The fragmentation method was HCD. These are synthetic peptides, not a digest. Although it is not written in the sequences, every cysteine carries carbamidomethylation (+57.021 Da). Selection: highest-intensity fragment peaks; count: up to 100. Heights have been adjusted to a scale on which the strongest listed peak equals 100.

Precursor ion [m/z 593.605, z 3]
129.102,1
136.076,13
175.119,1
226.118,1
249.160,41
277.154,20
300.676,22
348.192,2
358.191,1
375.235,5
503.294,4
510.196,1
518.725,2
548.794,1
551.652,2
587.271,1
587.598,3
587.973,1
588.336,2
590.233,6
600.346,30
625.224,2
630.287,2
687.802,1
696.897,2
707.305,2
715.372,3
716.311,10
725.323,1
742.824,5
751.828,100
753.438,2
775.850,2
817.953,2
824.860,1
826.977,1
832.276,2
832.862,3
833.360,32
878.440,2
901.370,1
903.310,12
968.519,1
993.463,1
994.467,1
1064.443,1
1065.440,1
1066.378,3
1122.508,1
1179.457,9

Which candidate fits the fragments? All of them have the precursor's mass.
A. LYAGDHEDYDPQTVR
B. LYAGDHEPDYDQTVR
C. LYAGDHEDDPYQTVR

Option A. How many b and y ions match? 20 for A, 12 for B and 14 for C.

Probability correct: 0.99
What each peak is: 136.076 -> immonium Y, 175.119 -> y1, 226.118 -> PQ internal, 249.160 -> a2, 277.154 -> b2, 300.676 -> y5^2+, 348.192 -> b3, 358.191 -> y6^2+, 375.235 -> y3, 503.294 -> y4, 587.598 -> prec-H2O^3+, 590.233 -> b10^2+, 600.346 -> y5, 630.287 -> y10^2+, 687.802 -> y11^2+, 707.305 -> y12-H2O^2+, 715.372 -> y6, 716.311 -> y12^2+, 742.824 -> y13-H2O^2+, 751.828 -> y13^2+, 833.360 -> y14^2+, 878.440 -> y7, 901.370 -> b8, 993.463 -> y8, 1122.508 -> y9, 1179.457 -> b10